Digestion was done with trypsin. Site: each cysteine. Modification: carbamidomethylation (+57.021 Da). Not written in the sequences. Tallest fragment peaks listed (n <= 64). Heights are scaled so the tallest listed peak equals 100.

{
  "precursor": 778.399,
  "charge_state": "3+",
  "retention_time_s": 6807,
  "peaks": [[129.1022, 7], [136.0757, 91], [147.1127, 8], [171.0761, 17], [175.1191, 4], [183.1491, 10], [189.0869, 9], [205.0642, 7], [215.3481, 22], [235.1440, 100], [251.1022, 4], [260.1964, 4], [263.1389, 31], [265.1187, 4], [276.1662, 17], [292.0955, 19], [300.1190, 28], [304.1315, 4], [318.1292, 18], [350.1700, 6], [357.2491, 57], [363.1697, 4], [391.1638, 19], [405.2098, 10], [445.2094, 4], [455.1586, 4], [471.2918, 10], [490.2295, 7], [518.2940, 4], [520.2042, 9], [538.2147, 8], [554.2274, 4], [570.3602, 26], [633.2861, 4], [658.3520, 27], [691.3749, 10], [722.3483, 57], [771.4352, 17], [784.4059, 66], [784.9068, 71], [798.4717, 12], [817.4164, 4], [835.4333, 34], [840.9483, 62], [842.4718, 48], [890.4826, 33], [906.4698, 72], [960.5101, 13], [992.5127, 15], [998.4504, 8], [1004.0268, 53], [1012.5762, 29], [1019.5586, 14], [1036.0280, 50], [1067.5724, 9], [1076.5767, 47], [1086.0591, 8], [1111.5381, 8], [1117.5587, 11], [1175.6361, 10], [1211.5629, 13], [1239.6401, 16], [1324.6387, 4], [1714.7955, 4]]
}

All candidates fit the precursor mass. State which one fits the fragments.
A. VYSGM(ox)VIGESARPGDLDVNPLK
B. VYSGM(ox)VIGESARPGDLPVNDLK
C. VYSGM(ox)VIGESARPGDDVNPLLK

Final answer: A, VYSGM(ox)VIGESARPGDLDVNPLK.

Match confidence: near certain, 99%
Peak assignments: y1 147.1127, y2 260.1964, y3 357.2491, y4 471.2918, y5 570.3602, y7 798.4717, y10 1067.5724, y13(2+) 691.3749, y15(2+) 784.4059, y16(2+) 840.9483, y17(2+) 890.4826, y19(2+) 992.5127, y20(2+) 1036.0280, y21(2+) 1117.5587, b2 263.1389, b3 350.1700, b5 554.2274, y1-18 129.1022, y19-64(2+) 960.5101, y20-64(2+) 1004.0268, b5-64 490.2295, a2 235.1440, GM(ox) internal 205.0642, YS internal 251.1022, SGM(ox) internal 292.0955, GM(ox)V internal 304.1315, SGM(ox)V internal 391.1638, YSGM(ox) internal 455.1586, immonium Y 136.0757, y15(2+) M+1 784.9068